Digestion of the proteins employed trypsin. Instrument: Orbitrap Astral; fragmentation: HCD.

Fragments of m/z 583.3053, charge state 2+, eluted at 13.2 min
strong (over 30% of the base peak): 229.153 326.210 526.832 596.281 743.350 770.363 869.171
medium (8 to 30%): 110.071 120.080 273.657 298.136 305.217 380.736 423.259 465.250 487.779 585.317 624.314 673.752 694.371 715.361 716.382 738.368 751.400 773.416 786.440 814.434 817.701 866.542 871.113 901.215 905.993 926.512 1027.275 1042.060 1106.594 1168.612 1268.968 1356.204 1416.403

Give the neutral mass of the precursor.
It comes to 1164.596 Da, via (m/z − 1.00728) × 2.

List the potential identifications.
* [+304.2071]-C[+57.0215]MFPPPL	very likely

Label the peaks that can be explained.
b3 743.350
b2 596.281
y2 229.153
y3 326.210
imm(F) 120.080
y4 423.259
a3 715.361
b1 465.250

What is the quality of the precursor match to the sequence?
The theoretical m/z is 583.3071, which gives an error of -3.1 ppm.

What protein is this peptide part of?
E3 ubiquitin-protein ligase Praja-1 (PJA1, Q8NG27), residues 637 to 643.

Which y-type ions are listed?
y2, y3 and y4.

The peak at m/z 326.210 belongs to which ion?
The ion observed at m/z 326.210 is y3. It represents the last 3 residues (PPL), charge 1+.